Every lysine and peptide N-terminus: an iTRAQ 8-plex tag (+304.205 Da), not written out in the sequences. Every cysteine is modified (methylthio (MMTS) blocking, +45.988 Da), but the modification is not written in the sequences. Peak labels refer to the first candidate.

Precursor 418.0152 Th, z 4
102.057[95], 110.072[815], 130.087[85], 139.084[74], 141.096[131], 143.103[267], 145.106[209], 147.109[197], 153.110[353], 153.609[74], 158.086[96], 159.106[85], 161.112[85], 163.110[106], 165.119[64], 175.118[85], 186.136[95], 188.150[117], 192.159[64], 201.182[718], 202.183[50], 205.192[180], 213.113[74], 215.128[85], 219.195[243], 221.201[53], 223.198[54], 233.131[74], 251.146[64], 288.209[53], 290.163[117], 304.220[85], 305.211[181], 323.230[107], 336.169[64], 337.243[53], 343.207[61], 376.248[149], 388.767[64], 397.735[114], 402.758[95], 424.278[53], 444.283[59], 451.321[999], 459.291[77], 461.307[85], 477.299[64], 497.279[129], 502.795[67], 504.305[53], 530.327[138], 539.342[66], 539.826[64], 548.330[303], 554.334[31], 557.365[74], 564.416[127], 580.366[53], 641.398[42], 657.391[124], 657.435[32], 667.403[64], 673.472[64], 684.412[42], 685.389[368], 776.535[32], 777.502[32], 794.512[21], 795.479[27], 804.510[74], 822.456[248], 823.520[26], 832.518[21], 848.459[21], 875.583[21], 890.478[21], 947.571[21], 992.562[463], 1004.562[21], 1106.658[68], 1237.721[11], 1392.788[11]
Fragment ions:
451.321 y1 +K
376.248 b1 +A
477.299 b2 +T
548.330 b3 +A
685.389 b4 +H
343.207 b4++
822.456 b5 +H
992.562 b7 +LG
459.291 b2-H2O
530.327 b3-H2O
110.072 imm(H)
305.211 tag ion
Assignment: ATAHHLGLLK, 99%
Modifications: only the fixed ones; Chemical formula: C62[13C]14H129N21[15N]2O18; Mass error: +1.2 ppm; Bonds covered: 7 of 9; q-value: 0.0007; Source protein: Developmentally-regulated GTP-binding protein 1 (DRG1, Q9Y295); Protein positions: 23-32; Order not fixed by the main ion series: L6-G7

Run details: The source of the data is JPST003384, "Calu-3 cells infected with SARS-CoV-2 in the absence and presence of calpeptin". The origin of the sample is Homo sapiens. The sample: strain: Calu-3; material: cells. Protein digestion was performed with trypsin. Instrument used: TripleTOF 5600.